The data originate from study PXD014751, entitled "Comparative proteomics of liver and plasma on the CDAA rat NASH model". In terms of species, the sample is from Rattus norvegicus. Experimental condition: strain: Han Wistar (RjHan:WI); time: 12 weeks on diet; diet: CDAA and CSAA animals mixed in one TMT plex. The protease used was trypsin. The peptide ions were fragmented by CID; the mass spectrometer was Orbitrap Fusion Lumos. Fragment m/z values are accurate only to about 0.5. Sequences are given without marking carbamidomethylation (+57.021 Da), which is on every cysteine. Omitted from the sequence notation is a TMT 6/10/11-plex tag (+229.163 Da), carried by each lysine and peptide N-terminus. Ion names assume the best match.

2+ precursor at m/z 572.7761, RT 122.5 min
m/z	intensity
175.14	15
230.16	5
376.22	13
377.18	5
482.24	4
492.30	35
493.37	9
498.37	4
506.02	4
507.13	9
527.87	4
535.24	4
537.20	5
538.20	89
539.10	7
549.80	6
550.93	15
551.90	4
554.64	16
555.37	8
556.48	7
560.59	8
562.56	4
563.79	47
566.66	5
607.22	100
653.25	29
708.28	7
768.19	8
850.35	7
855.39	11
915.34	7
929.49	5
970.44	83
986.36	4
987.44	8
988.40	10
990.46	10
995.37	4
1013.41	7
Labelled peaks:
175.14  y1 +R
538.20  y4 +TFD
653.25  y5 +D
768.19  y6 +D
377.18  b1 +F
492.30  b2 +D
607.22  b3 +D
708.28  b4 +T
855.39  b5 +F
970.44  b6 +D
563.79  precursor-18^2
493.37  b2 iso1
539.10  y4 iso1
What it could be: {"FDDTFDR": "secure, 99%"}
Precursor error: -2.0 ppm | Share of listed intensity explained: 70% | Bonds covered: 6 of 6 | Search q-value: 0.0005 | Observed mass: 1143.538 Da | Peptide ends: one end was not made by the enzyme | Order taken from the database: none